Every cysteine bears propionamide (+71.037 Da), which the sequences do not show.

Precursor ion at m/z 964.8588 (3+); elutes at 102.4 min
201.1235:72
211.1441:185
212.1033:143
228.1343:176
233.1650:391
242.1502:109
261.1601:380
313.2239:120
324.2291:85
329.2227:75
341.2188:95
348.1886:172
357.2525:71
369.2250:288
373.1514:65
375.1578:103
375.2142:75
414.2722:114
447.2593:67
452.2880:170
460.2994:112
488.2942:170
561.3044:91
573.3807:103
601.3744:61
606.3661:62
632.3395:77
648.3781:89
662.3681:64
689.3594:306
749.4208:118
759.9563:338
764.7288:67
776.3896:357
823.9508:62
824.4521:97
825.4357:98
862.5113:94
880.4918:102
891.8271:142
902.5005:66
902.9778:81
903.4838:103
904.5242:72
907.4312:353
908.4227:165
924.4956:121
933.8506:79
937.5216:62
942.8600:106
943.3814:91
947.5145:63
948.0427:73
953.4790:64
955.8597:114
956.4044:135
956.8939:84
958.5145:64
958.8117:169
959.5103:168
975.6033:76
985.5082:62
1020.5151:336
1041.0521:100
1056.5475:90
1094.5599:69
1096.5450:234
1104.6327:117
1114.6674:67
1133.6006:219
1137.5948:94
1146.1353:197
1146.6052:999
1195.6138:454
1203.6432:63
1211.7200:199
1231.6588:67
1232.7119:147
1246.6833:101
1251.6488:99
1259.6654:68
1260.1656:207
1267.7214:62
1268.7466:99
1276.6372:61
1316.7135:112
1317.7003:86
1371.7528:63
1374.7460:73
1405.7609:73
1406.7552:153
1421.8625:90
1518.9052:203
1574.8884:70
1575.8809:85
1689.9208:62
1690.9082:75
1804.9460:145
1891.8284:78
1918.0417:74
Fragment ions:
| m/z | ion |
|---|---|
| 907.4312 | y9 |
| 1020.5151 | y10 +L |
| 1133.6006 | y11 +L |
| 1246.6833 | y12 +L |
| 1374.7460 | y13 +Q |
| 662.3681 | b7 |
| 924.4956 | b9 +YV |
| 1096.5450 | b11 +GD |
| 1195.6138 | b12 +V |
| 1405.7609 | b14 +PI |
| 823.9508 | b16^2+ +LQ |
| 880.4918 | b17^2+ +L |
| 1231.6588 | b24^2+ |
| 201.1235 | y2-NH3 |
| 824.4521 | b16^2+ isotope |
Candidate: TPLHAAAYVGDVPILQLLLM(ox)SGANVNAK [0.90]
Elemental formula: C130H214N34O38S | Intensity explained: 18% | Cleavages seen: 11 of 27 | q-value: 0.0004 | From protein: Serine/threonine-protein phosphatase 6 regulatory ankyrin repeat subunit C (ANKRD52, Q8NB46) | Protein positions: 43-70 | Organism: Homo sapiens | Precursor neutral mass: 2891.555 Da | Stretches of unproven order: T1-A7, Y8-V9, G10-D11, P13-I14, M20-N24, V25-K28

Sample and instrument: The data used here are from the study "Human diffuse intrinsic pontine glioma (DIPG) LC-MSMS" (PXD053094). In terms of species, the sample is from Homo sapiens. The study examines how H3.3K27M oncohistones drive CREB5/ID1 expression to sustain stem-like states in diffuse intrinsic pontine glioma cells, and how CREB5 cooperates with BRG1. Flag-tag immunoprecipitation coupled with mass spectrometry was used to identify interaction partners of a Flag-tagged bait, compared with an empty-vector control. Recorded for this sample: material: anti-Flag immunoprecipitate from whole-cell lysate; extract: Flag affinity pull-down, SDS-PAGE gel bands. Cleaved with trypsin. Spectra were acquired by HCD fragmentation; the instrument was Q Exactive HF.